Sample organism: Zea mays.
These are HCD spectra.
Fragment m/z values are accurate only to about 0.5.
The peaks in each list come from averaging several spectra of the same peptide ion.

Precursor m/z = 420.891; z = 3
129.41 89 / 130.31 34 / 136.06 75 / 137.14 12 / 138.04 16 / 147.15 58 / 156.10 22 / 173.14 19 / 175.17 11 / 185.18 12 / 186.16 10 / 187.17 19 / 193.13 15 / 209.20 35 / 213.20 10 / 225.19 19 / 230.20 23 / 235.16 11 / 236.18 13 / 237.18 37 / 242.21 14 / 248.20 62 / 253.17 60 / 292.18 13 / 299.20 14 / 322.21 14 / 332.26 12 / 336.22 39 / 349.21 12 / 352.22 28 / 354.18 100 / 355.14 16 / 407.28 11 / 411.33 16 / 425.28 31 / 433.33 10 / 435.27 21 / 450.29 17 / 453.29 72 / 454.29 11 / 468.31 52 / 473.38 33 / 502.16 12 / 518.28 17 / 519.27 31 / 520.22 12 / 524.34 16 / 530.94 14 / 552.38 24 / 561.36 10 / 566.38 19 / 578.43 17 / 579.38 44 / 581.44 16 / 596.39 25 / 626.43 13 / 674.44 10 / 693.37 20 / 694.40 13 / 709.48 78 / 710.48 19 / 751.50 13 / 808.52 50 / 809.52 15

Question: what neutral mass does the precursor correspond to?
Taking the proton mass 1.00728 off the m/z and then multiplying by 3 gives 1259.651 Da.

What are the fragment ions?
y6 709.48, immonium Y 136.06, b4 453.29, y2 248.20, y1 147.15, y4 468.31, y7 808.52, y8++ 473.38, y5 596.39, b5 552.38, y2-H2O 230.20, b4-H2O 435.27, y6 13C 710.48, y4-H2O 450.29, y10++ 581.44, y3 411.33, y7 13C 809.52, y9++ 530.94, b4 13C 454.29

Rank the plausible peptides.
1) VTDHVIQGYTK [near certain, 99%]